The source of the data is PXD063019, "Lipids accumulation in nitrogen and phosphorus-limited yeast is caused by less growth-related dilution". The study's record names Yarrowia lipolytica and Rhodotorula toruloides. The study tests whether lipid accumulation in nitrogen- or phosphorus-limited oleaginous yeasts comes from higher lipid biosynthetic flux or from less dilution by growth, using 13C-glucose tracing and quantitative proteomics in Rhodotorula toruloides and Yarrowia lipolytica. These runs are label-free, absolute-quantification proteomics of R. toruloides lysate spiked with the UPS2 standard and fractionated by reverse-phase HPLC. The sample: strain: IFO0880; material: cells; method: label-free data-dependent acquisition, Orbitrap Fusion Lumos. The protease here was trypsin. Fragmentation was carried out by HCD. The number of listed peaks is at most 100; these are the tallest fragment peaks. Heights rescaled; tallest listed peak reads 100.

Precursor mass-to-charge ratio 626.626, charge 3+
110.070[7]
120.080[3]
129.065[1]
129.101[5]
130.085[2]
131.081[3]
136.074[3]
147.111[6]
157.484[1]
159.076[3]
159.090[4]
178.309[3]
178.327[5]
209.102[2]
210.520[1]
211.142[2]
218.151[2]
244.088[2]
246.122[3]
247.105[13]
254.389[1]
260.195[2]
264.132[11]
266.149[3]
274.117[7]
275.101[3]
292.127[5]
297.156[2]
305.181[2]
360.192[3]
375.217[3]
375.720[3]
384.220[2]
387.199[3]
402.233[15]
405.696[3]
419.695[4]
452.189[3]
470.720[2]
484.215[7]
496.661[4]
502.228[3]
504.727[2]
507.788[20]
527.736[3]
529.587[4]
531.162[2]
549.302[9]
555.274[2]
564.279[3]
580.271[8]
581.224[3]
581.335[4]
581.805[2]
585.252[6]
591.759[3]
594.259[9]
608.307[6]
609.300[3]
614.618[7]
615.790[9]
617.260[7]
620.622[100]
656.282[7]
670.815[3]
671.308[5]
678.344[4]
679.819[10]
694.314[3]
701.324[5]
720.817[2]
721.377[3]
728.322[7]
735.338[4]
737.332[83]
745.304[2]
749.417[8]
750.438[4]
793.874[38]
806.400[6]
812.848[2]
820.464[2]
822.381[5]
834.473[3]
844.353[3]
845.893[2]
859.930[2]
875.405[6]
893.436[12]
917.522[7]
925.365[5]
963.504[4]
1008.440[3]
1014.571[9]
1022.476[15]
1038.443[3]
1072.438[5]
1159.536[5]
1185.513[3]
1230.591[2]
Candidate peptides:
#1 QYIDQAHESGAEFPSAK [99%]
Modifications: none; Monoisotopic mass: 1876.8592 Da; Backbone bonds with an ion: 15 of 16; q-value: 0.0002; Residues whose order the peaks leave open: G10-A11
Fragment annotation: {"Imm-H": 110.070, "Imm-F": 120.080, "int GA": 129.065, "y1-H2O": 129.101, "y1-NH3": 130.085, "int SA-CO": 131.081, "Imm-Y": 136.074, "y1": 147.111, "int SA": 159.076, "int AH": 209.102, "y2": 218.151, "a2": 264.132, "y5-H2O 2+": 266.149, "b2-H2O": 274.117, "b2-NH3": 275.101, "b2": 292.127, "y3": 305.181, "y4-H2O": 384.220, "b3-H2O": 387.199, "y4": 402.233, "b7-H2O 2+": 419.695, "int DQAH": 452.189, "b8-H2O 2+": 484.215, "b4-H2O": 502.228, "b9-H2O 2+": 527.736, "y15 3+": 529.587, "y5": 549.302, "y11 2+": 580.271, "b11-H2O 2+": 591.759, "y12 2+": 615.790, "prec-H2O 3+": 620.622, "b12-H2O 2+": 656.282, "y13-H2O 2+": 670.815, "y13-NH3 2+": 671.308, "y6": 678.344, "y13 2+": 679.819, "b6-H2O": 701.324, "y14-H2O 2+": 728.322, "y14 2+": 737.332, "y15 2+": 793.874, "y8": 806.400, "y16 2+": 875.405, "y9": 893.436, "y10": 1022.476, "y11": 1159.536}